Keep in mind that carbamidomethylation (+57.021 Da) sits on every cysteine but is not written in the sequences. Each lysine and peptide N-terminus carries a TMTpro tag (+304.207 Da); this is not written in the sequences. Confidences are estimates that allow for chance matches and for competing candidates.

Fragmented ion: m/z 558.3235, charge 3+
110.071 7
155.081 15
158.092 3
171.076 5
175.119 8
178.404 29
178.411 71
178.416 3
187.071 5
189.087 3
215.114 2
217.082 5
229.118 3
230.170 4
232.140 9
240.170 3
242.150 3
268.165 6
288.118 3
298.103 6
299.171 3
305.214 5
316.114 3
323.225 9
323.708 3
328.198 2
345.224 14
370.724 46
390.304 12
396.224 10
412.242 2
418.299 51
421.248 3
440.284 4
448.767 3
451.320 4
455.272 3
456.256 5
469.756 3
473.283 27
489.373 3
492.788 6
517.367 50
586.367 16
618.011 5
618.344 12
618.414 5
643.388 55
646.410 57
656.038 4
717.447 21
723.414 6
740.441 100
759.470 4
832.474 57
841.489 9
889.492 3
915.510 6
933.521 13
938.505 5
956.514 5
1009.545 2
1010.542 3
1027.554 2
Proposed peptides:
* IVEADTPGIQIGR - 0.99
Molecular formula: C67[13C]7H126N18[15N]2O23; Intensity explained: 79%; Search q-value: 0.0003; Protein's organism: Homo sapiens; Residues the ladder does not order: none
Peaks accounted for: 740.441 = y7; 646.410 = b3; 832.474 = b5; 643.388 = y6; 418.299 = b1; 517.367 = b2; 370.724 = y7++; 473.283 = y4; 717.447 = b4; 586.367 = y5; 155.081 = internal-PG; 345.224 = y3; 933.521 = b6; 390.304 = a1; 396.224 = internal-PGIQ; 841.489 = y8; 232.140 = y2; 175.119 = y1; 723.414 = y7-NH3; 268.165 = internal-PGI; 298.103 = internal-EAD-H2O; 915.510 = b6-H2O; 956.514 = y9; 187.071 = internal-AD; 305.214 = intact tag; 456.256 = y4-NH3; 217.082 = internal-DT; 618.414 = a3; 938.505 = y9-H2O; 421.248 = y8++; 455.272 = y4-H2O; 299.171 = internal-GIQ; 242.150 = internal-IQ; 158.092 = y1-NH3; 189.087 = internal-DT-CO; 489.373 = a2; 469.756 = y9-H2O++; 288.118 = internal-ADT; 316.114 = internal-EAD; 229.118 = internal-VE; 328.198 = y3-NH3; 1009.545 = y10-H2O; 1027.554 = y10; 412.242 = y8-H2O++; 215.114 = y2-NH3

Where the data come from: Sample origin: Homo sapiens. Sample details: strain: HCT116; material: cell lysate; extract: soluble fraction after 48-58 °C heat gradient; multiplexed treatments: water control, O-acetyl-ADP-ribose, ADP-ribose, nicotinamide, NAD, AMP (1 mM each). The protease used was trypsin. Acquired on Orbitrap Fusion Lumos with HCD.